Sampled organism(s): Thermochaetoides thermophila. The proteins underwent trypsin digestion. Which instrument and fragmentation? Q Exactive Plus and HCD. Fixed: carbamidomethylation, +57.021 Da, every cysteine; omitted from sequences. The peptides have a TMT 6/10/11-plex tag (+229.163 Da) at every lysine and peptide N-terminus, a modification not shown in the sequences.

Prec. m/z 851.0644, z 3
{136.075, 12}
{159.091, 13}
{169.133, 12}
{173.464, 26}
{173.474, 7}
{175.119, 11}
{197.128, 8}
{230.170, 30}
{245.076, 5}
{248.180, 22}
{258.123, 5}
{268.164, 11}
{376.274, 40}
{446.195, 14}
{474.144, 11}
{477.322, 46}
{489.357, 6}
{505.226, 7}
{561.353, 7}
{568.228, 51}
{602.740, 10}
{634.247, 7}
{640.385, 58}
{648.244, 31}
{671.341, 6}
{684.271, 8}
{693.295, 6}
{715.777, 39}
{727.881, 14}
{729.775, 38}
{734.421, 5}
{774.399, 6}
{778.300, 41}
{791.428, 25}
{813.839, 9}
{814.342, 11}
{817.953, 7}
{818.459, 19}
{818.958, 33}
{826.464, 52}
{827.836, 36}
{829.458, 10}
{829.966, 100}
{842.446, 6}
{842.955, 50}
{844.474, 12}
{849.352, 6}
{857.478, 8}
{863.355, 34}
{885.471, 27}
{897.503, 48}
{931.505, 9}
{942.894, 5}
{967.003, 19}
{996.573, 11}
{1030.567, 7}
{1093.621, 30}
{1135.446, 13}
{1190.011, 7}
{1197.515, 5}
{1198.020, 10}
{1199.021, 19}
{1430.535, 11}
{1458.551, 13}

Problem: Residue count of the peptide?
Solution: Number of residues: 16.

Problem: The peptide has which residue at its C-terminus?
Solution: Lysine, written K.

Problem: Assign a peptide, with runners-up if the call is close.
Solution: CDRDDEDCYPVAWYTK (probable)

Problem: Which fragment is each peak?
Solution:
m/z 136.075: imm(Y)
m/z 159.091: imm(W)
m/z 169.133: PV-CO internal
m/z 197.128: PV internal
m/z 230.170: whole tag
m/z 245.076: DE internal
m/z 258.123: AW internal
m/z 268.164: PVA internal
m/z 376.274: y1
m/z 446.195: b5^2
m/z 477.322: y2
m/z 505.226: b2
m/z 568.228: b7^2
m/z 640.385: y3
m/z 648.244: b8^2
m/z 729.775: b9^2
m/z 778.300: b10^2
m/z 826.464: y4
m/z 827.836: b11^2
m/z 863.355: b12^2
m/z 897.503: y5
m/z 996.573: y6
m/z 1093.621: y7
m/z 1135.446: b7
m/z 1458.551: b9

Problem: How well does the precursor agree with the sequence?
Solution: A theoretical m/z of 851.0593 puts the error at +6.0 ppm.

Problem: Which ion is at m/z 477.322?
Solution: m/z 477.322 is due to y2, that is, the last 2 residues (TK), charge 1+.

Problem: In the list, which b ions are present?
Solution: b2, b5, b7, b8, b9, b10, b11 and b12.

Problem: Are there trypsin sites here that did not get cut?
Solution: 1 (after R3).